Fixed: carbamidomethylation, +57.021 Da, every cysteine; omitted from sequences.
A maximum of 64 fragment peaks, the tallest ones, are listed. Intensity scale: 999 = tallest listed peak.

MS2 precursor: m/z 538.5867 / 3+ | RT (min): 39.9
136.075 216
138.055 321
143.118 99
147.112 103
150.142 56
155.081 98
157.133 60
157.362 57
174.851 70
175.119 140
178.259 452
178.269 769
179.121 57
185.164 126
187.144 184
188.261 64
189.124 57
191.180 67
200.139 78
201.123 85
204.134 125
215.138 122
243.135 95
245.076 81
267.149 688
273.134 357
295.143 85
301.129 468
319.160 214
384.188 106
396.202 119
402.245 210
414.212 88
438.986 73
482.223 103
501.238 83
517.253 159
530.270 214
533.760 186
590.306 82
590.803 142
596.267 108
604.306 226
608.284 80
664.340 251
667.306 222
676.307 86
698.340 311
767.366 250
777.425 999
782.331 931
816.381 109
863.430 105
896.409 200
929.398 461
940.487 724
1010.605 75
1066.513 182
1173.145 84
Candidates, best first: {"AM[+15.9949]DTLGIEYGDKER": "99%"}
PTMs: oxidation on M2
Elemental formula: C67H108N18O26S
Mass error: -1.2 ppm
Explained intensity: 17%
Cleavages seen: 7 of 13
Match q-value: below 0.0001
Neutral mass: 1612.738 Da
Assigned peaks:
136.075 216 Imm-Y
138.055 321 ?
143.118 99 ?
147.112 103 ?
150.142 56 ?
155.081 98 b2-64
157.133 60 ?
157.362 57 ?
174.851 70 ?
175.119 140 y1
178.259 452 ?
178.269 769 ?
179.121 57 ?
185.164 126 ?
187.144 184 ?
188.261 64 ?
189.124 57 ?
191.180 67 ?
200.139 78 ?
201.123 85 ?
204.134 125 ?
215.138 122 ?
243.135 95 ?
245.076 81 ?
267.149 688 ?
273.134 357 ?
295.143 85 ?
301.129 468 ?
319.160 214 ?
384.188 106 y6^2
396.202 119 ?
402.245 210 ?
414.212 88 ?
438.986 73 ?
482.223 103 ?
501.238 83 ?
517.253 159 precursor-64^3
530.270 214 ?
533.760 186 y9^2
590.306 82 y10^2
590.803 142 ?
596.267 108 ?
604.306 226 y5
608.284 80 ?
664.340 251 ?
667.306 222 ?
676.307 86 ?
698.340 311 y12^2
767.366 250 y6
777.425 999 ?
782.331 931 ?
816.381 109 ?
863.430 105 ?
896.409 200 y7
929.398 461 ?
940.487 724 ?
1010.605 75 ?
1066.513 182 y9
1173.145 84 ?
Likely also present: FFDANYDGK (2+), giving y1 147.112, y2 204.134, b2 295.143, y3 319.160, y4 482.223, y5 596.267, y6 667.306, y7 782.331, y8 929.398

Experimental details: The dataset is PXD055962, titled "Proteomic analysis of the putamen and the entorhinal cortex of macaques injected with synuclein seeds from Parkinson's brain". Sample details: organism: Papio (baboon). Proteolytic enzyme: trypsin. Instrument used: Orbitrap Fusion Lumos. Fragmentation used: HCD.